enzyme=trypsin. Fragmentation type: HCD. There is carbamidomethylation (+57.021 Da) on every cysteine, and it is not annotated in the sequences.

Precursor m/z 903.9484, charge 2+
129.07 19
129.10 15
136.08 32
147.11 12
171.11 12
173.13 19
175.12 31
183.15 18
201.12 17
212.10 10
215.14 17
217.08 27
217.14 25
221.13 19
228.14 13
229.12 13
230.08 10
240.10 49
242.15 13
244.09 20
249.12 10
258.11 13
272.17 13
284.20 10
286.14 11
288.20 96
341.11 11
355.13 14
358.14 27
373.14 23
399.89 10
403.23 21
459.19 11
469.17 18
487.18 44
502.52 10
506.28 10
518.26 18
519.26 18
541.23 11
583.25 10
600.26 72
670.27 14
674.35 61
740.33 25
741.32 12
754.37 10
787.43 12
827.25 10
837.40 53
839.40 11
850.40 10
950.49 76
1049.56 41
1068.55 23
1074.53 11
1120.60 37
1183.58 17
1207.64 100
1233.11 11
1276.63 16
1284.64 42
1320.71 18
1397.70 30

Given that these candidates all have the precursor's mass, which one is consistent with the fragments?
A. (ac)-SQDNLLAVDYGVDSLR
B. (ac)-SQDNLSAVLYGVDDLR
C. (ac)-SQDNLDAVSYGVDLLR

Best fit: B
Matches (b and y ions) = 8 for A, 15 for B and 8 for C.

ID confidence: very strong
Interpreted peaks: 136.08 imm(Y), 171.11 internal-AV, 173.13 internal-LS-CO, 175.12 y1, 201.12 internal-LS, 228.14 internal-NL, 229.12 internal-DL, 230.08 internal-DN, 240.10 b2-H2O, 244.09 internal-QD, 258.11 b2, 284.20 internal-AVL, 288.20 y2, 355.13 b3-H2O, 358.14 internal-QDN, 373.14 b3, 403.23 y3, 459.19 a4, 469.17 b4-H2O, 487.18 b4, 518.26 y4, 600.26 b5, 670.27 b6-NH3, 674.35 y6, 837.40 y7, 950.49 y8, 1049.56 y9, 1120.60 y10, 1207.64 y11, 1320.71 y12